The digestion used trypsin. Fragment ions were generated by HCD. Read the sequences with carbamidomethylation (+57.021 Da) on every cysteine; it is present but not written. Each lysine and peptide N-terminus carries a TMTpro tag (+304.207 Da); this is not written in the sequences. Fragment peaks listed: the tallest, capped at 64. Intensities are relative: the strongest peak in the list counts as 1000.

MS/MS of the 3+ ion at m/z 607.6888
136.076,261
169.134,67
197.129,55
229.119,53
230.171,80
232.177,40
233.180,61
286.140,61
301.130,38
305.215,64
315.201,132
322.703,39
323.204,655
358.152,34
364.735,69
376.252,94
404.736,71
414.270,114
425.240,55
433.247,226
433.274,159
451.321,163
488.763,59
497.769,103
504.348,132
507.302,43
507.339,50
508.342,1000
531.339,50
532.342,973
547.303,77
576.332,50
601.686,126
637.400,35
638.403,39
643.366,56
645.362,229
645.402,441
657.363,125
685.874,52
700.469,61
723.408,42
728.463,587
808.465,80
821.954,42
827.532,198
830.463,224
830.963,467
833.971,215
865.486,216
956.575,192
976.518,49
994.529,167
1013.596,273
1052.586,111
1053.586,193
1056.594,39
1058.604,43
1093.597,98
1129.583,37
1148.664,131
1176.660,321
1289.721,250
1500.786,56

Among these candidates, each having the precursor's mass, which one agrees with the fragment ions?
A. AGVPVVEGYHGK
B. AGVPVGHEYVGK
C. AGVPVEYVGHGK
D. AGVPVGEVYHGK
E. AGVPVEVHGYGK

The answer is A.

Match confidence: 99%
Peak annotations: 136.076 is imm(Y) | 169.134 is internal VP-CO | 197.129 is internal VP | 229.119 is internal VE | 286.140 is internal VEG | 301.130 is internal YH | 305.215 is whole tag | 323.204 is y3++ | 358.152 is internal GYH | 376.252 is b1 | 404.736 is y4++ | 425.240 is internal PVVE | 433.247 is y5++ | 433.274 is b2 | 451.321 is y1 | 488.763 is y6-H2O++ | 497.769 is y6++ | 504.348 is a3 | 508.342 is y2 | 532.342 is b3 | 547.303 is y7++ | 601.686 is prec-H2O+++ | 645.362 is y9++ | 645.402 is y3 | 657.363 is b10++ | 685.874 is b11++ | 700.469 is a5 | 723.408 is y11++ | 728.463 is b5 | 808.465 is y4 | 827.532 is b6 | 865.486 is y5 | 956.575 is b7 | 976.518 is y6-H2O | 994.529 is y6 | 1013.596 is b8 | 1093.597 is y7 | 1148.664 is a9 | 1176.660 is b9 | 1289.721 is y9